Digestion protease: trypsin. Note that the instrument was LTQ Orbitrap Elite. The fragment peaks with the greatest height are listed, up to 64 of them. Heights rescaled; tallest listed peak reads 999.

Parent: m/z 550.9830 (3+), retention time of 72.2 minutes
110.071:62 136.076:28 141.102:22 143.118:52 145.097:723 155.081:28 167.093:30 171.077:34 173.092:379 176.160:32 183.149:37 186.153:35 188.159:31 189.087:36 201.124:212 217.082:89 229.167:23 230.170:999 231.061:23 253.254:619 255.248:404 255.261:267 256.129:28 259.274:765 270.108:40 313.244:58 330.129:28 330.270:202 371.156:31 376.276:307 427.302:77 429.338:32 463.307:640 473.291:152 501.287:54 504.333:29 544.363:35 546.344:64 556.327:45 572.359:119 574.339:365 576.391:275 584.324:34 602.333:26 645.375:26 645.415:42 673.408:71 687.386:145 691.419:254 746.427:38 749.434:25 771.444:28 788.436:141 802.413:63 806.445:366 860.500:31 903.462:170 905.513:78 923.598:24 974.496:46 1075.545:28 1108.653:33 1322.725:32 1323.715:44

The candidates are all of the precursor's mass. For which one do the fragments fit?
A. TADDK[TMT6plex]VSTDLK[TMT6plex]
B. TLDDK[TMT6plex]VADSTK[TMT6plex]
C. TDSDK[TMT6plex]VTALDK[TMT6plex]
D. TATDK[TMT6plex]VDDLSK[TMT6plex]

D, which is TATDK[TMT6plex]VDDLSK[TMT6plex].

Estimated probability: 99%
Explained peaks:
mz,ion
376.28,y1
463.31,y2
576.39,y3
691.42,y4
806.45,y5
905.51,y6
173.09,b2
746.43,b5
1075.55,b8
673.41,y4-18
788.44,y5-18
155.08,b2-18
256.13,b3-18
371.16,b4-18
145.10,a2
330.13,int(VDD)
556.33,int(TDK[TMT6plex]-18)
572.36,int(DK[TMT6plex]V)
574.34,int(TDK[TMT6plex])
645.38,int(ATDK[TMT6plex])
687.39,int(DK[TMT6plex]VD)
230.17,cleaved tag